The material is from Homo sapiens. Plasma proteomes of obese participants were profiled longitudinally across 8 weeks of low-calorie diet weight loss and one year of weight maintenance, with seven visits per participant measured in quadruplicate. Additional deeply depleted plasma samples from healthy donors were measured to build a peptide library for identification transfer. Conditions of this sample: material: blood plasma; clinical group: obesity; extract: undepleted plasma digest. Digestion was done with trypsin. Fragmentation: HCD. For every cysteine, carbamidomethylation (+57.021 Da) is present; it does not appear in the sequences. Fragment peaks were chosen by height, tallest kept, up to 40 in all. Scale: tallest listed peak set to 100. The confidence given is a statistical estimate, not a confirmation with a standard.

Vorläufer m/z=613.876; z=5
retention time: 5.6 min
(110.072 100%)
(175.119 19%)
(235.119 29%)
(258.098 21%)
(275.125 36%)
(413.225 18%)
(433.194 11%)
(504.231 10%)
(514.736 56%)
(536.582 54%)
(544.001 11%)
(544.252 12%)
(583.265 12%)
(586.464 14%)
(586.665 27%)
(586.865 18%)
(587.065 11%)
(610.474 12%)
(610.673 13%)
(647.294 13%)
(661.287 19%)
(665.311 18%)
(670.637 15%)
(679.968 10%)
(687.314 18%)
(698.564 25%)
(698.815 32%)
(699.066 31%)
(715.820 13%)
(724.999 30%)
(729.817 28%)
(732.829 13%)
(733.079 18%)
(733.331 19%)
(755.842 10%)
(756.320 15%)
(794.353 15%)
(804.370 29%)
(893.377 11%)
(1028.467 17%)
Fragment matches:
| m/z | ion |
|---|---|
| 175.119 | y1 +R |
| 413.225 | y3 +TH |
| 665.311 | y5 +HD |
| 794.353 | y6 +E |
| 1028.467 | y8 +PH |
| 514.736 | y8 2+ |
| 583.265 | y9 2+ +H |
| 687.314 | y11 2+ +AH |
| 755.842 | y12 2+ +H |
| 504.231 | y12 3+ |
| 804.370 | y13 2+ +P |
| 536.582 | y13 3+ |
| 724.999 | y18 3+ |
| 586.464 | y24 5+ |
| 275.125 | b2 +HH |
| 756.320 | b6 |
| 893.377 | b7 +H |
| 661.287 | b11 2+ |
| 729.817 | b12 2+ +H |
| 679.968 | b17 3+ |
| 610.474 | parent-NH3 5+ |
| 235.119 | internal-HP |
| 110.072 | immonium H |
| 586.665 | y24 5+ M+1 |
| 586.865 | y24 5+ M+2 |
| 587.065 | y24 5+ M+3 |
| 610.673 | parent-NH3 5+ M+1 |
Peptide call: HHSHEQHPHGHHPHAHHPHEHDTHR - firm, 99%
Formula: C130H173N55O35
Theoretical neutral mass: 3064.3448 Da
Share of listed intensity explained: 74%
Bonds covered: 14 of 24
Protein: Histidine-rich glycoprotein (HRG, P04196)
Protein positions: 354-378
Precursor neutral mass: 3064.344 Da
Order not shown by the fragments: S3-Q6, P8-H11, A15-H16, P18-H19, H21-D22, T23-H24